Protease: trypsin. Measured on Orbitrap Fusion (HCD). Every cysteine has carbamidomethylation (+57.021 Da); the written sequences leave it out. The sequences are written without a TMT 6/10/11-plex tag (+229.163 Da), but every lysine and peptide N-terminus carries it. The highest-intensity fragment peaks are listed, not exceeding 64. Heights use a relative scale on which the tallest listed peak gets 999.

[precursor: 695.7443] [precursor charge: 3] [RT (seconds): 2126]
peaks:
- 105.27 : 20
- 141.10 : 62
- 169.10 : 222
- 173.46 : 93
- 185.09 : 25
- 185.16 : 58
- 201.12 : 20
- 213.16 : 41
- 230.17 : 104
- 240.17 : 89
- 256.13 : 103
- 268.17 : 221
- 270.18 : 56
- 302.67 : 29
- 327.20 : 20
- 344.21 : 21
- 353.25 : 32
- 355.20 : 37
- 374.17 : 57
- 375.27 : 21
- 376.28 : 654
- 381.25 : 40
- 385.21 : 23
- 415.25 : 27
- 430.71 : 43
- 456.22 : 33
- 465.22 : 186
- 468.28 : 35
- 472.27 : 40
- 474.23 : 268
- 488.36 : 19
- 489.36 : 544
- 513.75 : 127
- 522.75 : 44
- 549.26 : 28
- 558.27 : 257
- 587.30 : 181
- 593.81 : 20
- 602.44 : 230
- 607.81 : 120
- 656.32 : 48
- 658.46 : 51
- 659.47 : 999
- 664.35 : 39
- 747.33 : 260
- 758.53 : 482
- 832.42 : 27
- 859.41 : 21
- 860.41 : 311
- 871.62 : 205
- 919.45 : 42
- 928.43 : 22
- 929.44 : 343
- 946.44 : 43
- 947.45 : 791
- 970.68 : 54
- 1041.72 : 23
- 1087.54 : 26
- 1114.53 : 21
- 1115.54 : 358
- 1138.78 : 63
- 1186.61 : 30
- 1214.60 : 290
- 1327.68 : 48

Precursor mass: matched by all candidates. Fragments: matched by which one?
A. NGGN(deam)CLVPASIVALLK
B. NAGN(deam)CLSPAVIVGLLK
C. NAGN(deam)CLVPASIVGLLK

B, i.e. NAGN(deam)CLSPAVIVGLLK.

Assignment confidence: near certain
Assigned peaks: 376.28 y1; 489.36 y2; 602.44 y3; 659.47 y4; 758.53 y5; 871.62 y6; 970.68 y7; 1041.72 y8; 1138.78 y9; 344.21 b1; 415.25 b2; 472.27 b3; 587.30 b4; 747.33 b5; 860.41 b6; 947.45 b7; 1115.54 b9; 1214.60 b10; 1327.68 b11; 929.44 b7-H2O; 832.42 a6; 919.45 a7; 1087.54 a9; 1186.61 a10; 141.10 int. PA-CO; 169.10 int. PA; 185.09 int. SP; 185.16 int. VI-CO; 201.12 int. LS; 213.16 int. VI; 256.13 int. SPA; 268.17 int. PAV; 270.18 int. IVG; 355.20 int. SPAV; 381.25 int. PAVI; 230.17 tag ion